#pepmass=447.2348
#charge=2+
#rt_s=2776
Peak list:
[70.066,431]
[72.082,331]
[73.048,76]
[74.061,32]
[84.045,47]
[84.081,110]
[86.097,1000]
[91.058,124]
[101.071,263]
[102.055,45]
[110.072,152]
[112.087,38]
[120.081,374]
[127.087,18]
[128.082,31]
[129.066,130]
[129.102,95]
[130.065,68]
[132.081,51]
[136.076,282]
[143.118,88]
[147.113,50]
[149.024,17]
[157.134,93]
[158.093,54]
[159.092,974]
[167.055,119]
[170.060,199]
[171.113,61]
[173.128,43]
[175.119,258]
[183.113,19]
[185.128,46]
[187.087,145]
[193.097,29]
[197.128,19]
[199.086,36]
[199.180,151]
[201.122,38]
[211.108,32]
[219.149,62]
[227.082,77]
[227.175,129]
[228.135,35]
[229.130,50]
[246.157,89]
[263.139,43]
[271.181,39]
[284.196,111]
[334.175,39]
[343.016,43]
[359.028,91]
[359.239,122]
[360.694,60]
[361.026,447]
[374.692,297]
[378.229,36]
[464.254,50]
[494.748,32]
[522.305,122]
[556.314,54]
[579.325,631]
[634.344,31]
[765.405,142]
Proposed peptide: GAWGYLAR
Confidence in the match: firm, 99%
Other candidates: none found
Chemical formula: C42H60N12O10
Explained intensity: 51%
Bonds covered: 6 of 7
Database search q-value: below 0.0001
Protein match: Alpha-2-macroglobulin (MXAN_2974, Q1D840)
Protein positions: 1609-1616
Taxon: Myxococcus xanthus
Precursor neutral mass: 892.455 Da
Residues the ladder does not order: G1-A2
Peaks accounted for:
imm L/I	86.097
a(2)	101.071
imm R-NH3	112.087
b(2)	129.066
imm Y	136.076
internal LA-CO	157.134
y(1)-NH3	158.093
imm W	159.092
y(1)	175.119
internal LA	185.128
y(2)-NH3	229.130
y(2)	246.157
internal GYL	334.175
y(3)	359.239
y(6)-NH3++	374.692
y(4)	522.305
y(5)	579.325
y(6)	765.405

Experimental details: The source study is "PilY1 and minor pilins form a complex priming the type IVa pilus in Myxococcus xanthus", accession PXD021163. Species: Myxococcus xanthus DK 1622. Sample details: strain: DK1622 derivative. Protease used: trypsin. Recorded on Q Exactive.